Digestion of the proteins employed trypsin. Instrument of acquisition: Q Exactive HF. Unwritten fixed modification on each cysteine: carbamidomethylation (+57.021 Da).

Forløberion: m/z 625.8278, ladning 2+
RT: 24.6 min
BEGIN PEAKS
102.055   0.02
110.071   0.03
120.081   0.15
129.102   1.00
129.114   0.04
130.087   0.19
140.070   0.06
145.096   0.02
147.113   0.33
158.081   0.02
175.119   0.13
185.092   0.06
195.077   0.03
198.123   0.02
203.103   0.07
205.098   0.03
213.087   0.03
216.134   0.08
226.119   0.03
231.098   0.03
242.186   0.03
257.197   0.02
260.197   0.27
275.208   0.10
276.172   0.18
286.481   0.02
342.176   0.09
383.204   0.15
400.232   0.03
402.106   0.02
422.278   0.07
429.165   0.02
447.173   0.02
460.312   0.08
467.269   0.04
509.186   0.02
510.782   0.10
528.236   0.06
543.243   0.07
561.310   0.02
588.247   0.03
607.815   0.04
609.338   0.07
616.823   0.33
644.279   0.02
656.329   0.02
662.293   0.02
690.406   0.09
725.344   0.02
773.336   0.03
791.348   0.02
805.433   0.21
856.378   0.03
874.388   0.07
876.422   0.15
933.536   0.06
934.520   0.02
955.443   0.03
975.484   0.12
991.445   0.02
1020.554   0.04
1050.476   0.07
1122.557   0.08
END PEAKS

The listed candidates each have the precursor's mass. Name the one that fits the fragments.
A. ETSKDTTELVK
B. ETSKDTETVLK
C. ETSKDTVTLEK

Answer: B
Matched b and y ions by option: 10 for A, 14 for B and 11 for C.

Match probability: 99%
Peak labels: 147.11 is y1+, 260.20 is y2+, 460.31 is y4+, 690.41 is y6+, 805.43 is y7+, 933.54 is y8+, 467.27 is y8++, 1020.55 is y9+, 510.78 is y9++, 561.31 is y10++, 231.10 is b2+, 662.29 is b6+, 791.35 is b7+, 991.45 is b9+, 129.10 is y1-H2O+, 130.09 is y1-NH3+, 242.19 is y2-H2O+, 213.09 is b2-H2O+, 543.24 is b5-H2O+, 644.28 is b6-H2O+, 773.34 is b7-H2O+, 874.39 is b8-H2O+, 102.06 is a1+, 203.10 is a2+, 616.82 is parent-H2O++, 198.12 is internal SK-H2O, 216.13 is internal SK, 447.17 is internal DTET